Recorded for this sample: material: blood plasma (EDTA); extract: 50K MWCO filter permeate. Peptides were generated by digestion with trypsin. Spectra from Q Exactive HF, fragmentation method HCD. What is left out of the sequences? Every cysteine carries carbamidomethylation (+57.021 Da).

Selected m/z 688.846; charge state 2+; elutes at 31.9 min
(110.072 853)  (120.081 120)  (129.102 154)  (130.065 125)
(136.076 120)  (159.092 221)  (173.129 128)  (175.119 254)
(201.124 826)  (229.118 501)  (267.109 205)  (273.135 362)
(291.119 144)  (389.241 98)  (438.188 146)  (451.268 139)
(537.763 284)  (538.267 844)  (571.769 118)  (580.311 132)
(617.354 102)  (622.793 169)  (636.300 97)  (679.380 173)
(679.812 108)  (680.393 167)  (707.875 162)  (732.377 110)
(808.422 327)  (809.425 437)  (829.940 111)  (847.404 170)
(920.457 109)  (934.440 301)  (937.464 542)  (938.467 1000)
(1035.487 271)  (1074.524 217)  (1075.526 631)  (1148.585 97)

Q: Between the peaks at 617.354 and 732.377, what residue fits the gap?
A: For a gap of 115.023, the match is aspartate (D), with residue mass 115.027.

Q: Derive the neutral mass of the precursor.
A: 1375.677 Da. Working: subtract the proton mass 1.00728 from the m/z, then multiply by 2.

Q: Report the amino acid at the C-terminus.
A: Lysine, i.e. K.

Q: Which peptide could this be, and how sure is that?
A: DILTSN(deam)DIDIEK
Assignment confidence: 99%

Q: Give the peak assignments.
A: {"y3": 389.24, "y5": 617.35, "y6": 732.38, "y7": 847.40, "y8": 934.44, "y9": 1035.49, "y10": 1148.59, "b2": 229.12, "y1-H2O": 129.10, "a2": 201.12}

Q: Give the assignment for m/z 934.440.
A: That's y8 at m/z 934.440, in other words the last 8 residues (SNDIDIEK), charge 1+.

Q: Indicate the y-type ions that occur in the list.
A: y3, y5, y6, y7, y8, y9 and y10.